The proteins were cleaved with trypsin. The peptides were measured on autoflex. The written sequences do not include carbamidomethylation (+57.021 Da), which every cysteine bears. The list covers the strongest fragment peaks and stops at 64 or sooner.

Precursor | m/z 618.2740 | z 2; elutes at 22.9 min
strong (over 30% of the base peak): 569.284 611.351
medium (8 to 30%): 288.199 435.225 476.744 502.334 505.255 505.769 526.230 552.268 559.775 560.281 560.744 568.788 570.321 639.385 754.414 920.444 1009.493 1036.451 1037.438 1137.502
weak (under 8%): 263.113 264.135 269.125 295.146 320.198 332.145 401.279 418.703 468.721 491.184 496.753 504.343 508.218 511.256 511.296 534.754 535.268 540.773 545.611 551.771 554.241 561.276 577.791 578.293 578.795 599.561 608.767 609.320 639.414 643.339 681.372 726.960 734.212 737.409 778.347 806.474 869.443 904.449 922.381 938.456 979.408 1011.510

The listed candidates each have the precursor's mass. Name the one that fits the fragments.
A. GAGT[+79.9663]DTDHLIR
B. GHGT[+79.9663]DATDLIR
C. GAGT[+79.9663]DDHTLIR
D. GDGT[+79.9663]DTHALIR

Final answer: C, GAGT[+79.9663]DDHTLIR. Ion matches (b and y): 5 for A, 1 for B, 9 for C and 1 for D.

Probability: 0.99
Peaks accounted for:
* 288.199 = y2 +IR
* 401.279 = y3 +L
* 502.334 = y4 +T
* 639.385 = y5 +H
* 320.198 = y5^2
* 754.414 = y6 +D
* 869.443 = y7 +D
* 435.225 = y7^2
* 554.241 = y9^2 +GT[+79.9663]
* 734.212 = b7
* 476.744 = y8-H3PO4^2
* 1009.493 = y9-H3PO4
* 505.255 = y9-H3PO4^2
* 540.773 = y10-H3PO4^2
* 269.125 = b4-H3PO4
* 569.284 = precursor-H3PO4^2